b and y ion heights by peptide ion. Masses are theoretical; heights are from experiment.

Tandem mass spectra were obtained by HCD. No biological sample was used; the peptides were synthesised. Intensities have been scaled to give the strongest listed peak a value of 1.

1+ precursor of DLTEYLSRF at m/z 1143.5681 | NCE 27
(1028.541 1.000) [y8]
(978.489 0.230) [b8]
(915.457 0.050) [y7]
(822.388 0.030) [b7]
(735.356 0.070) [b6]
(685.367 0.360) [y5]
(622.272 0.170) [b5]
(522.303 0.040) [y4]
(459.209 0.110) [b4]
(409.219 0.020) [y3]
(330.166 0.030) [b3]
(322.187 0.030) [y2]

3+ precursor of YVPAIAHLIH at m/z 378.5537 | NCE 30
(774.462 0.196) [y7]
(703.425 0.196) [y6]
(590.341 0.357) [y5]
(519.304 0.196) [y4]
(436.261 0.411) [y8++]
(387.735 0.232) [y7++]
(382.245 0.196) [y3]
(352.216 0.125) [y6++]
(295.674 0.125) [y5++]
(269.161 0.268) [y2]
(263.139 0.179) [b2]
(260.156 0.107) [y4++]
(156.077 1.000) [y1]

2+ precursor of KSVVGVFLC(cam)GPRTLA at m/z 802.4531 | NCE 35
(1475.804 0.050) [y14]
(1388.772 0.090) [y13]
(1289.703 0.430) [y12]
(1190.635 1.000) [y11]
(1133.614 0.210) [y10]
(1034.545 0.690) [y9]
(990.544 0.020) [b9]
(887.477 0.280) [y8]
(830.513 0.020) [b8]
(774.393 0.290) [y7]
(757.929 0.020) [b14++]
(717.429 0.040) [b7]
(701.387 0.010) [b13++]
(650.863 0.010) [b12++]
(614.362 0.210) [y6]
(570.361 0.100) [b6]
(557.341 0.090) [y5]
(471.293 0.100) [b5]
(414.271 0.180) [b4]
(315.203 0.240) [b3]
(216.134 0.150) [b2]
(203.139 0.010) [y2]

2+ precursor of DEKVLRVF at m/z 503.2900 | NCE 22
(840.494 0.030) [b7]
(761.503 0.130) [y6]
(741.425 0.060) [b6]
(633.408 0.490) [y5]
(585.324 0.040) [b5]
(534.340 0.420) [y4]
(472.240 0.200) [b4]
(445.777 1.000) [y7++]
(421.256 0.190) [y3]
(420.751 0.170) [b7++]
(381.255 0.590) [y6++]
(373.172 0.090) [b3]
(371.216 0.050) [b6++]
(265.155 0.050) [y2]
(245.077 0.070) [b2]
(166.086 0.100) [y1]

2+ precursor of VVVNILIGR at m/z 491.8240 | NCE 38
(883.572 0.110) [y8]
(784.504 1.000) [y7]
(685.436 0.680) [y6]
(571.393 0.270) [y5]
(458.309 0.410) [y4]
(412.255 0.020) [b4]
(345.224 0.200) [y3]
(298.213 0.030) [b3]
(232.140 0.100) [y2]
(199.144 0.500) [b2]
(175.119 0.190) [y1]

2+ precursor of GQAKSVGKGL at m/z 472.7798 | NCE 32
(813.458 0.040) [b9]
(759.472 0.610) [y8]
(756.436 0.130) [b8]
(688.435 0.350) [y7]
(628.341 0.180) [b7]
(560.340 0.620) [y6]
(472.251 0.120) [b5]
(444.269 0.070) [y9++]
(407.233 0.200) [b9++]
(385.219 0.050) [b4]
(380.240 0.160) [y8++]
(374.240 0.410) [y4]
(344.721 0.130) [y7++]
(317.218 0.170) [y3]
(257.124 0.270) [b3]
(189.123 0.340) [y2]
(186.087 1.000) [b2]
(132.102 0.150) [y1]

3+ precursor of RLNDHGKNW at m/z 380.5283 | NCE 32
(693.343 0.140) [b6]
(636.321 0.130) [b5]
(504.257 0.040) [y4]
(499.262 1.000) [b4]
(468.244 0.080) [b8++]
(411.222 0.190) [b7++]
(384.235 0.150) [b3]
(347.175 0.110) [b6++]
(321.161 0.020) [y5++]
(318.664 0.150) [b5++]
(270.192 0.070) [b2]
(205.097 0.100) [y1]